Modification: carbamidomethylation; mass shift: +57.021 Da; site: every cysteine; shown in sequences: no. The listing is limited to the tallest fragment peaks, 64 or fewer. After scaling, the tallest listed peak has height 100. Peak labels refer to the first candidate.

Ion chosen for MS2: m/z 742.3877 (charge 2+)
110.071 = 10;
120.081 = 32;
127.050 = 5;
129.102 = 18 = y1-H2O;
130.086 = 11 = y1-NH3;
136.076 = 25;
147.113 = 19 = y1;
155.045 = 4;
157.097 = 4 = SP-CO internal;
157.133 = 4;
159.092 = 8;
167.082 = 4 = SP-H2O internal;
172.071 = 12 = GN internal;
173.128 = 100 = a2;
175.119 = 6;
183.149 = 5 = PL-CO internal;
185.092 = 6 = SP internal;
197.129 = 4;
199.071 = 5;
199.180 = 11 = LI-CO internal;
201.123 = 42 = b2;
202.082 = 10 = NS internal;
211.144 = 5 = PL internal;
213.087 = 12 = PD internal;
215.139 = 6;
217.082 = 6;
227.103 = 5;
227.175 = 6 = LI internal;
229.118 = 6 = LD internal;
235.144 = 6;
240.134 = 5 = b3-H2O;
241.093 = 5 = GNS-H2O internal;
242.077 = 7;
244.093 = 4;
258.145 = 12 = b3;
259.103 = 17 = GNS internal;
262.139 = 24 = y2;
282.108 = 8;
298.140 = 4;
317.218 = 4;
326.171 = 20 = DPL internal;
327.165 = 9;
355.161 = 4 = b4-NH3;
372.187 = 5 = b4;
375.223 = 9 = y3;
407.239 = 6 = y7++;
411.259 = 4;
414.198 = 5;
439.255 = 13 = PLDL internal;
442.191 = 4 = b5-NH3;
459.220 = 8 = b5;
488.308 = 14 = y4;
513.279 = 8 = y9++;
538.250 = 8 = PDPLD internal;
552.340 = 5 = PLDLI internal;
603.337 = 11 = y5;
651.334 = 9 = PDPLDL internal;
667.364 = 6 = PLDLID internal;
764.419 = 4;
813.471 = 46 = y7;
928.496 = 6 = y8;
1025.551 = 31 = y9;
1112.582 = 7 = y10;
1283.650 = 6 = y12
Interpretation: SLGNSPDPLDLIDK (confidence 50%); or SLGNSPDPIDLIDK (confidence 50%)
Measured neutral mass: 1482.761 Da

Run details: Proteolysis: trypsin. Spectra from Q Exactive, fragmentation method HCD.